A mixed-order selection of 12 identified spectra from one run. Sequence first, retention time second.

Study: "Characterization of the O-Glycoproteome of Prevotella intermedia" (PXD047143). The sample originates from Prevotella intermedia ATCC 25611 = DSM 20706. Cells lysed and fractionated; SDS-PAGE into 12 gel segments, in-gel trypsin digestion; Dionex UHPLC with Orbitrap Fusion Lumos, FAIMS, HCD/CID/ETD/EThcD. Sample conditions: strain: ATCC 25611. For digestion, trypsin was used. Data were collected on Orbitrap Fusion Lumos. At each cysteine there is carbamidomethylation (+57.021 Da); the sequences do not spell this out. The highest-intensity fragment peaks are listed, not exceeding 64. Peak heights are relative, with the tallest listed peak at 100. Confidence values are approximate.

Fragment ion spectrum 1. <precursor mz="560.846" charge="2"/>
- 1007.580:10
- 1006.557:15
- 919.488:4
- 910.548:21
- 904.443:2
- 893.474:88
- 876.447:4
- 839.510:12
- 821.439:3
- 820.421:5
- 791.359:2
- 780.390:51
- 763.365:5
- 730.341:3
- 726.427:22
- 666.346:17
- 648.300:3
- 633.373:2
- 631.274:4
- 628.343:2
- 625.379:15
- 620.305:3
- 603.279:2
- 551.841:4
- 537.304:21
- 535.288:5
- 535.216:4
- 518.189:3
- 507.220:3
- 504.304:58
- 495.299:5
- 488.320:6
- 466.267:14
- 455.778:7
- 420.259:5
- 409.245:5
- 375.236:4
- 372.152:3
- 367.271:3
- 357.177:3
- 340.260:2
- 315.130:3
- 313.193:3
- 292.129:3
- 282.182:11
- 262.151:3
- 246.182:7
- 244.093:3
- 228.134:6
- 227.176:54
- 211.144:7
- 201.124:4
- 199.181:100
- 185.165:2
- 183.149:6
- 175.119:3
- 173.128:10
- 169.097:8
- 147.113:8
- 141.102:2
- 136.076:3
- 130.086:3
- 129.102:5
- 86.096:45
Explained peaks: 86.096 [imm. L/I]; 175.119 [y1]; 183.149 [a2]; 211.144 [b2]; 262.151 [y2]; 282.182 [b3]; 313.193 [y5 2+]; 375.236 [y3]; 420.259 [y7 2+]; 455.778 [y8 2+]; 488.320 [y4]; 495.299 [y9-H2O 2+]; 504.304 [y9 2+]; 551.841 [precursor-H2O 2+]; 625.379 [y5]; 633.373 [b6]; 726.427 [y6]; 839.510 [y7]; 910.548 [y8]
Rank 1: LPALTHLISR [99%]
Likely interfering peptide: LLLNEAGYVK [z=2] - 147.113 [y1]; 227.176 [b2]; 246.182 [y2]; 340.260 [b3]; 409.245 [y3]; 466.267 [y4]; 537.304 [y5]; 666.346 [y6]; 780.390 [y7]; 893.474 [y8]; 1006.557 [y9]
tR = 34.6 min

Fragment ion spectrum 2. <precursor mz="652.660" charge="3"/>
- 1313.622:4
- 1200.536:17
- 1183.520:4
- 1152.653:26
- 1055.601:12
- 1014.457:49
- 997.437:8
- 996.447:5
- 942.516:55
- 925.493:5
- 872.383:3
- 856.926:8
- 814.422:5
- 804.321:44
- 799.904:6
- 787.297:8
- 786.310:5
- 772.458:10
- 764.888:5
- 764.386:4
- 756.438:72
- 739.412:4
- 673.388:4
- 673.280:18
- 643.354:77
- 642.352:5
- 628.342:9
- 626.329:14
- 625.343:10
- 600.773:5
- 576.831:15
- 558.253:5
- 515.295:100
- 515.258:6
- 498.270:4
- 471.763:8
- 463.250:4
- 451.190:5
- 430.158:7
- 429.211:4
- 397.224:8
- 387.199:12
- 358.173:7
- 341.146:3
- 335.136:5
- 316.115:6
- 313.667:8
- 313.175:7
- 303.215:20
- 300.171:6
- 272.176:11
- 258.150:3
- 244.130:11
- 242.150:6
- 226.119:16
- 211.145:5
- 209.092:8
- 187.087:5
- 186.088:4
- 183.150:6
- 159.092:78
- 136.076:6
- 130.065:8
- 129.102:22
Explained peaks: 129.102 [y1-H2O]; 159.092 [imm. W]; 183.150 [internal-PL-CO]; 186.088 [internal-NA]; 211.145 [internal-PL]; 226.119 [b2-H2O]; 242.150 [internal-IQ]; 244.130 [b2]; 258.150 [y4 2+]; 272.176 [internal-LW-CO]; 300.171 [internal-LW]; 303.215 [y2]; 313.175 [y5-H2O 2+]; 313.667 [y5-NH3 2+]; 316.115 [internal-AED]; 341.146 [b3-NH3]; 358.173 [b3]; 397.224 [internal-PLW]; 429.211 [b4]; 430.158 [internal-NAED]; 451.190 [b8 2+]; 463.250 [y7-NH3 2+]; 471.763 [y7 2+]; 498.270 [y4-NH3]; 515.295 [y4]; 558.253 [b5]; 576.831 [y9 2+]; 600.773 [b10 2+]; 625.343 [y5-H2O]; 626.329 [y5-NH3]; 642.352 [y10 2+]; 643.354 [y5]; 673.280 [b6]; 739.412 [y6-NH3]; 756.438 [y6]; 764.386 [y12 2+]; 764.888 [y12 2+ 13C]; 786.310 [b7-H2O]; 787.297 [b7-NH3]; 799.904 [y13 2+]; 804.321 [b7]; 856.926 [y14 2+]; 925.493 [y7-NH3]; 942.516 [y7]; 996.447 [b9-H2O]; 997.437 [b9-NH3]; 1014.457 [b9]; 1055.601 [y8]; 1152.653 [y9]; 1183.520 [b10-NH3]; 1200.536 [b10]; 1313.622 [b11]
Rank 1: DKNAEDMPLWIQPDRK [98%]
tR = 34.4 min

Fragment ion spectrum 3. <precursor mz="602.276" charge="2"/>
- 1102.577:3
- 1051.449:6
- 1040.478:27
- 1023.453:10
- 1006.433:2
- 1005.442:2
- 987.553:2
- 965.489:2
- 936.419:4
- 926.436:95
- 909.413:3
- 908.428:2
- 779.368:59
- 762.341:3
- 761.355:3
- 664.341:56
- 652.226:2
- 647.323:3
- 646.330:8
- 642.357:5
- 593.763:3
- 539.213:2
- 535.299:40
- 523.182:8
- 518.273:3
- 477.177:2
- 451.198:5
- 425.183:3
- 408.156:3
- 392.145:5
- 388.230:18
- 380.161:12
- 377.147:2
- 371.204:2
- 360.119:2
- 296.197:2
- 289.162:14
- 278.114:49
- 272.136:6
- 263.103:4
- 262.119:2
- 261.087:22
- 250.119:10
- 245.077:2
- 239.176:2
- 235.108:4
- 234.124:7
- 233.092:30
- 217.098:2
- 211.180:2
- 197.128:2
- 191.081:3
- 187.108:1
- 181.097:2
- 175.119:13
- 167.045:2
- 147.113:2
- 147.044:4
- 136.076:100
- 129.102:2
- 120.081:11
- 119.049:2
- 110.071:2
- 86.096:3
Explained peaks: 120.081 [imm. F]; 136.076 [imm. Y]; 175.119 [y1]; 234.124 [internal-NF-CO]; 235.108 [internal-FD-CO]; 245.077 [internal-DE]; 250.119 [a2]; 261.087 [b2-NH3]; 262.119 [internal-NF]; 263.103 [internal-FD]; 272.136 [y2-NH3]; 278.114 [b2]; 289.162 [y2]; 371.204 [y3-NH3]; 377.147 [internal-NFD]; 388.230 [y3]; 392.145 [internal-FDE]; 408.156 [b3-NH3]; 425.183 [b3]; 518.273 [y4-NH3]; 523.182 [b4-NH3]; 535.299 [y4]; 539.213 [internal-FDEF]; 593.763 [precursor-NH3 2+]; 646.330 [y5-H2O]; 652.226 [b5-NH3]; 664.341 [y5]; 761.355 [y6-H2O]; 762.341 [y6-NH3]; 779.368 [y6]; 908.428 [y7-H2O]; 909.413 [y7-NH3]; 926.436 [y7]; 1023.453 [y8-NH3]; 1040.478 [y8]
Rank 1: YNFDEFVNR [99%]
tR = 38.4 min

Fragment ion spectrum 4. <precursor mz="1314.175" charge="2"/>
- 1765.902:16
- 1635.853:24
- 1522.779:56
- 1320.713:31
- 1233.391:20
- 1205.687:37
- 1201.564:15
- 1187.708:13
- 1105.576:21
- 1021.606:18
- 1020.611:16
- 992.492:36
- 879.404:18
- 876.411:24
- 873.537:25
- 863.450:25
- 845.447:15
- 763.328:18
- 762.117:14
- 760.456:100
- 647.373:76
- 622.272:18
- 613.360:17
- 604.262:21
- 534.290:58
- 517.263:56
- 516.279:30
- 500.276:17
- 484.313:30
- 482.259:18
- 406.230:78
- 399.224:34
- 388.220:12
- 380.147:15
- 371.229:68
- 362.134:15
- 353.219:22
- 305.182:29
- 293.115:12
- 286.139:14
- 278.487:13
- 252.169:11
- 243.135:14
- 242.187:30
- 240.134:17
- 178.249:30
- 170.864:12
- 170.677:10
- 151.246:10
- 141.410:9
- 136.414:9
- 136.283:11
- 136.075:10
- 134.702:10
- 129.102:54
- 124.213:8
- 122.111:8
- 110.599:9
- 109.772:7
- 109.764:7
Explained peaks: 129.102 [y1-H2O]; 136.075 [imm. Y]; 242.187 [b2]; 243.135 [internal-EI]; 293.115 [internal-YE]; 305.182 [y3]; 353.219 [b3-H2O]; 362.134 [internal-ESY-H2O]; 371.229 [b3]; 380.147 [internal-ESY]; 388.220 [y4-H2O]; 406.230 [y4]; 484.313 [b4]; 516.279 [y5-H2O]; 517.263 [y5-NH3]; 534.290 [y5]; 613.360 [b5]; 647.373 [y6]; 760.456 [y7]; 845.447 [b7-H2O]; 863.450 [b7]; 873.537 [y8]; 992.492 [b8]; 1020.611 [y9]; 1021.606 [y9 13C]; 1105.576 [b9]; 1205.687 [y11]; 1320.713 [y12]; 1522.779 [y14]; 1635.853 [y15]
Rank 1: LKEIESYEISDDGQFILIQTGTK [99%]
tR = 45.1 min

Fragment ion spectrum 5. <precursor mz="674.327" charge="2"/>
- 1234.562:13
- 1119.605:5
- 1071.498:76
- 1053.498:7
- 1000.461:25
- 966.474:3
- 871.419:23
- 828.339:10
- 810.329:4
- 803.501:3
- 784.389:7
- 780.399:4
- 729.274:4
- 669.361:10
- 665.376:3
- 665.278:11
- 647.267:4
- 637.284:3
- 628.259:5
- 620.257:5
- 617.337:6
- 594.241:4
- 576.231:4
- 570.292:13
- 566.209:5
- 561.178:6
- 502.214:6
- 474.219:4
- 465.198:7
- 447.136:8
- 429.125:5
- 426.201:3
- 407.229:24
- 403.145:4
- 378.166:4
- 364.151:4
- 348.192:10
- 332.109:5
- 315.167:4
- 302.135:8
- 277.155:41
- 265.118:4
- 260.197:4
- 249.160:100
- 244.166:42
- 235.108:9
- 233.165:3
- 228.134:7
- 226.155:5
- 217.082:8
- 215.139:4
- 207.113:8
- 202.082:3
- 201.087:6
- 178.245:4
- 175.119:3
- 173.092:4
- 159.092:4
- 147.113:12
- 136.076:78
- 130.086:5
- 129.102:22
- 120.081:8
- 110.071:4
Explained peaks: 129.102 [y1-H2O]; 130.086 [y1-NH3]; 136.076 [imm. Y]; 147.113 [y1]; 173.092 [internal-AE-CO]; 201.087 [internal-AE]; 207.113 [internal-YA-CO]; 217.082 [internal-ES]; 226.155 [y2-H2O]; 235.108 [internal-YA]; 244.166 [y2]; 249.160 [a2]; 277.155 [b2]; 302.135 [internal-SDV]; 332.109 [internal-ESD]; 348.192 [b3]; 364.151 [internal-YAE]; 378.166 [internal-DVY]; 403.145 [internal-AESD]; 407.229 [y3]; 426.201 [internal-VYY]; 465.198 [internal-SDVY]; 570.292 [y4]; 669.361 [y5]; 784.389 [y6]; 871.419 [y7]; 1000.461 [y8]; 1053.498 [y9-H2O]; 1071.498 [y9]; 1234.562 [y10]
Rank 1: LYAESDVYYPK [99%]
tR = 32.9 min

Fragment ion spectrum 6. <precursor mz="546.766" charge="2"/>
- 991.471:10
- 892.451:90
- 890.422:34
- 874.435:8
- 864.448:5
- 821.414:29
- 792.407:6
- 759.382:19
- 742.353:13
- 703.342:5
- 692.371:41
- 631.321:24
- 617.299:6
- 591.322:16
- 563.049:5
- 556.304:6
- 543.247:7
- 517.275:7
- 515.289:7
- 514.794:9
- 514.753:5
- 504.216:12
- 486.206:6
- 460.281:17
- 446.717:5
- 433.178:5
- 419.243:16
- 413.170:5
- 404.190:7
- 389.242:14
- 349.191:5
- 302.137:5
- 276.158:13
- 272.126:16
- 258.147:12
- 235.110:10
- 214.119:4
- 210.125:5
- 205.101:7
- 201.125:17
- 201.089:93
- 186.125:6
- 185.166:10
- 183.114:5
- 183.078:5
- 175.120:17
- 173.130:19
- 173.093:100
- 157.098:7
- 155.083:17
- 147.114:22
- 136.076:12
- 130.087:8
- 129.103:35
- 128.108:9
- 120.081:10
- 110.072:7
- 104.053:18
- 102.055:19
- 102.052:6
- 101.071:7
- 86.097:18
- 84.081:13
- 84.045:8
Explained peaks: 84.045 [imm. E-H2O]; 84.081 [imm. K-NH3]; 86.097 [imm. L/I]; 102.055 [imm. E]; 104.053 [imm. M]; 129.103 [y1-H2O]; 130.087 [y1-NH3]; 147.114 [y1]; 173.093 [a2]; 183.078 [b2-H2O]; 201.089 [b2]; 258.147 [y2-H2O]; 272.126 [b3]; 276.158 [y2]; 302.137 [internal-AET]; 389.242 [y3]; 433.178 [internal-AETM]; 460.281 [y4]; 591.322 [y5]; 692.371 [y6]; 821.414 [y7]; 874.435 [y8-H2O]; 892.451 [y8]
Rank 1: AEAETMAIEK [99%]
Likely interfering peptide: VTMQNLNDR [z=2] - 175.120 [y1]; 201.125 [b2]; 404.190 [y3]; 517.275 [y4]; 631.321 [y5]; 759.382 [y6]; 890.422 [y7]; 991.471 [y8]
tR = 24.3 min

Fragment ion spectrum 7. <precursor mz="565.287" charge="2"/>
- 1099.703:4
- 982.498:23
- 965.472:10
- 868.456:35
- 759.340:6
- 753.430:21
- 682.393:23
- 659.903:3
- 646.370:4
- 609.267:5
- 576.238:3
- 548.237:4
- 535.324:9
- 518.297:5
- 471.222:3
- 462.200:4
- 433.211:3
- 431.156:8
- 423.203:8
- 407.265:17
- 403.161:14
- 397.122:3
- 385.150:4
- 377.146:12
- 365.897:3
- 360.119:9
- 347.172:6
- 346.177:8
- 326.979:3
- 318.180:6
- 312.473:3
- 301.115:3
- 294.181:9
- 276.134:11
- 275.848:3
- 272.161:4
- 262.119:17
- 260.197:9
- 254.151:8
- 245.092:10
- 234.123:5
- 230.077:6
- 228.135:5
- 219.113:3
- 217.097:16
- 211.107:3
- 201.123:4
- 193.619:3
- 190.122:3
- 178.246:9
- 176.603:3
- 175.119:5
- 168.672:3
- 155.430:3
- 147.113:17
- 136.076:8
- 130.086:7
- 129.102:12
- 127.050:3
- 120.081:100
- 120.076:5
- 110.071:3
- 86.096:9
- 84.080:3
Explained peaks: 84.080 [imm. K-NH3]; 86.096 [imm. L/I]; 120.081 [imm. F]; 129.102 [y1-H2O]; 130.086 [y1-NH3]; 147.113 [y1]; 219.113 [internal-AF]; 230.077 [internal-ND]; 234.123 [a2]; 245.092 [b2-NH3]; 260.197 [y2]; 262.119 [b2]; 276.134 [internal-FQ]; 301.115 [internal-NDA]; 347.172 [internal-AFQ]; 360.119 [b3-NH3]; 377.146 [b3]; 407.265 [y3]; 423.203 [internal-FQF]; 431.156 [b4-NH3]; 462.200 [internal-DAFQ]; 518.297 [y4-NH3]; 535.324 [y4]; 682.393 [y5]; 753.430 [y6]; 868.456 [y7]; 965.472 [y8-NH3]; 982.498 [y8]
Rank 1: FNDAFQFIK [99%]
tR = 41.8 min

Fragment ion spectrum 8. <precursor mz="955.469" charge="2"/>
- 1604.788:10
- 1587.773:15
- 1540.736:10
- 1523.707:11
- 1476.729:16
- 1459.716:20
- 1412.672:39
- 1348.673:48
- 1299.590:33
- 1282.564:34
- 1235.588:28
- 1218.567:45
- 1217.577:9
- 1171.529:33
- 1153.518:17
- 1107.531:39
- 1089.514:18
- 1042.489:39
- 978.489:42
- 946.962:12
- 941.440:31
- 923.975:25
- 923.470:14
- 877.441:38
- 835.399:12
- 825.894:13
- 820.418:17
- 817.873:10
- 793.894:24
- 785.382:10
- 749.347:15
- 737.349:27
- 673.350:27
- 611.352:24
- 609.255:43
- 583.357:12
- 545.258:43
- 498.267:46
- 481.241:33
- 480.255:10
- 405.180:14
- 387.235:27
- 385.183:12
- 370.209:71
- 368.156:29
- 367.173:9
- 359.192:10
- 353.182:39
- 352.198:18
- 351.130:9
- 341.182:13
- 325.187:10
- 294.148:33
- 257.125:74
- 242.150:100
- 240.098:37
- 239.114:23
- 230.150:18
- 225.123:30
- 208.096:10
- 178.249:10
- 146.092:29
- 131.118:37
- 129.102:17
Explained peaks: 129.102 [y1-H2O]; 225.123 [b2-NH3]; 230.150 [y2-CH4SO]; 242.150 [b2]; 257.125 [internal-QQ]; 294.148 [y2]; 352.198 [b3-H2O]; 353.182 [b3-NH3]; 359.192 [y3-CH4SO]; 370.209 [b3]; 385.183 [internal-QQQ]; 405.180 [y3-H2O]; 480.255 [b4-H2O]; 481.241 [b4-NH3]; 498.267 [b4]; 545.258 [y5-CH4SO]; 583.357 [a5]; 609.255 [y5]; 611.352 [b5]; 673.350 [y6-CH4SO]; 737.349 [y6]; 820.418 [y7-CH4SO]; 825.894 [y14-H2O 2+]; 877.441 [y8-CH4SO]; 923.470 [precursor-CH4SO 2+]; 923.975 [precursor-CH4SO 2+ 13C]; 941.440 [y8]; 946.962 [precursor-NH3 2+]; 978.489 [y9-CH4SO]; 1042.489 [y9]; 1107.531 [y10-CH4SO]; 1153.518 [y10-H2O]; 1171.529 [y10]; 1235.588 [y11-CH4SO]; 1282.564 [y11-NH3]; 1299.590 [y11]; 1348.673 [y12-CH4SO]; 1412.672 [y12]; 1476.729 [y13-CH4SO]; 1523.707 [y13-NH3]; 1540.736 [y13]; 1604.788 [y14-CH4SO]
Rank 1: LQQQLQETGFKGEEM[Oxidation]K [99%]
tR = 24.5 min

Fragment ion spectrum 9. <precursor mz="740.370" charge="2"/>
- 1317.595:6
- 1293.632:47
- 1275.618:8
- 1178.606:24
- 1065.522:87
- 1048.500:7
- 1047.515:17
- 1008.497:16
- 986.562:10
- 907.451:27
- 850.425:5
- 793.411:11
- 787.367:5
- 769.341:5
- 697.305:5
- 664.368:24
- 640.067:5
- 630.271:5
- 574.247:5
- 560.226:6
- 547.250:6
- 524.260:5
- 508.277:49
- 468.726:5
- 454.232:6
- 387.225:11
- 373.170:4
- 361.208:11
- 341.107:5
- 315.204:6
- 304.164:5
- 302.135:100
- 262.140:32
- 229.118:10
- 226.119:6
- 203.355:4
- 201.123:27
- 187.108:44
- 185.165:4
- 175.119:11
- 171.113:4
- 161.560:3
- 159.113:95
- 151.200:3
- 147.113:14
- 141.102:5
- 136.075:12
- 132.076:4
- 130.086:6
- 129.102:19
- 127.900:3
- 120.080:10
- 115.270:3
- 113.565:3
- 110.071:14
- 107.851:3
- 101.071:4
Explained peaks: 120.080 [imm. F]; 129.102 [y1-H2O]; 130.086 [y1-NH3]; 147.113 [y1]; 159.113 [a2]; 171.113 [internal-LG]; 187.108 [b2]; 201.123 [internal-DL-CO]; 229.118 [internal-DL]; 262.140 [y2]; 302.135 [b3]; 304.164 [internal-GVF]; 361.208 [y3]; 454.232 [y8 2+]; 508.277 [y4]; 524.260 [y10-H2O 2+]; 664.368 [y6]; 793.411 [y7]; 907.451 [y8]; 1008.497 [y9]; 1047.515 [y10-H2O]; 1048.500 [y10-NH3]; 1065.522 [y10]; 1178.606 [y11]; 1275.618 [y12-H2O]; 1293.632 [y12]
Rank 1: SVDLGTNEGVFVDK [99%]
tR = 37.3 min

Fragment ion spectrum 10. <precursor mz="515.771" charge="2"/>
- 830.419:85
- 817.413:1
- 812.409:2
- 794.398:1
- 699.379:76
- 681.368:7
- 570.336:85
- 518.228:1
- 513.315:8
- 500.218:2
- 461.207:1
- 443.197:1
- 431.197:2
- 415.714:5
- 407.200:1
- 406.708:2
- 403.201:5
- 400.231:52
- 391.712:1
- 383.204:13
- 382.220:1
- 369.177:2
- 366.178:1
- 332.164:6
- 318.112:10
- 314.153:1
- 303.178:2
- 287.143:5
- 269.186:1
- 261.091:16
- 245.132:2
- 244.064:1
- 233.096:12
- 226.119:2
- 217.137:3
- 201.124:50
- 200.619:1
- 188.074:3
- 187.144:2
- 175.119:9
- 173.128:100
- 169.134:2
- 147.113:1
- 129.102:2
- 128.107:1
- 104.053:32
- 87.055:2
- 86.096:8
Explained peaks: 86.096 [imm. L/I]; 104.053 [imm. M]; 173.128 [a2]; 175.119 [y1]; 201.124 [b2]; 217.137 [internal-LM-CO]; 226.119 [internal-PQ]; 233.096 [internal-ME-CO]; 245.132 [internal-LM]; 261.091 [internal-ME]; 303.178 [y2]; 314.153 [b3-H2O]; 318.112 [internal-MEG]; 332.164 [b3]; 382.220 [y3-H2O]; 383.204 [y3-NH3]; 400.231 [y3]; 406.708 [y7-H2O 2+]; 407.200 [y7-NH3 2+]; 415.714 [y7 2+]; 431.197 [internal-LMEG]; 443.197 [b4-H2O]; 461.207 [b4]; 500.218 [b5-H2O]; 513.315 [y4]; 518.228 [b5]; 570.336 [y5]; 681.368 [y6-H2O]; 699.379 [y6]; 812.409 [y7-H2O]; 830.419 [y7]
Rank 1: SLMEGLPQR [99%]
tR = 30.9 min

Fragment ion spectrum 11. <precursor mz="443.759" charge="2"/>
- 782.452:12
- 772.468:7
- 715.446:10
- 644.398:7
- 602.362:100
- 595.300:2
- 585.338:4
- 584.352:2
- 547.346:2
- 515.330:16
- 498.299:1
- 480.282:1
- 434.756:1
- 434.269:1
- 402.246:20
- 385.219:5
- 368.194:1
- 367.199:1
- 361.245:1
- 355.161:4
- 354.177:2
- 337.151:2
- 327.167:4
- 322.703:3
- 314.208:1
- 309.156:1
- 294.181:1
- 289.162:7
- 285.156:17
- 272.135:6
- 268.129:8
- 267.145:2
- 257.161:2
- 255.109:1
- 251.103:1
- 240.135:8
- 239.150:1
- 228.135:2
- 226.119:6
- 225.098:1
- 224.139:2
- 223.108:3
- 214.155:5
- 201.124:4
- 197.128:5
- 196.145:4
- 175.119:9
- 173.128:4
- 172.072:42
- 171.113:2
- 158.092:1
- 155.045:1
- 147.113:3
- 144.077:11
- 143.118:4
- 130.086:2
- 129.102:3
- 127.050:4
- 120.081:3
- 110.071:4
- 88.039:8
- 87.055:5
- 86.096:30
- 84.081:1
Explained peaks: 86.096 [imm. L/I]; 87.055 [a1]; 143.118 [internal-GI-CO]; 144.077 [a2]; 155.045 [b2-NH3]; 158.092 [y1-NH3]; 171.113 [internal-GI]; 172.072 [b2]; 173.128 [internal-IS-CO]; 175.119 [y1]; 201.124 [internal-IS]; 228.135 [internal-LN]; 257.161 [a3]; 267.145 [b3-H2O]; 268.129 [b3-NH3]; 272.135 [y2-NH3]; 285.156 [b3]; 289.162 [y2]; 314.208 [internal-ISL]; 354.177 [b4-H2O]; 355.161 [b4-NH3]; 385.219 [y3-NH3]; 402.246 [y3]; 434.756 [precursor-H2O 2+]; 498.299 [y4-NH3]; 515.330 [y4]; 584.352 [y5-H2O]; 585.338 [y5-NH3]; 602.362 [y5]; 715.446 [y6]; 772.468 [y7]
Rank 1: NGISLLNR [99%]
tR = 30.5 min

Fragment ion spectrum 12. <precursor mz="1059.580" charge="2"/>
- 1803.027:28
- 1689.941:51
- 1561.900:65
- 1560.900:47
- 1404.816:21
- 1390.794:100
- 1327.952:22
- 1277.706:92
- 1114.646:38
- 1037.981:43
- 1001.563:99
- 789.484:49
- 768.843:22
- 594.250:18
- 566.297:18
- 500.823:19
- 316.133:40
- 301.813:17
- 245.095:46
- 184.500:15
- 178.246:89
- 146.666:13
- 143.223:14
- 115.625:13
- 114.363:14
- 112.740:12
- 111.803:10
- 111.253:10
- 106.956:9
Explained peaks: 245.095 [b2]; 316.133 [b3]; 789.484 [y7]; 1001.563 [y9]; 1114.646 [y10]; 1277.706 [y11]; 1390.794 [y12]; 1560.900 [y14]; 1561.900 [y14 13C]; 1689.941 [y15]; 1803.027 [y16]
Rank 1: M[Oxidation]PALEGIIYLPDLSLTLSR [99%]
tR = 60.6 min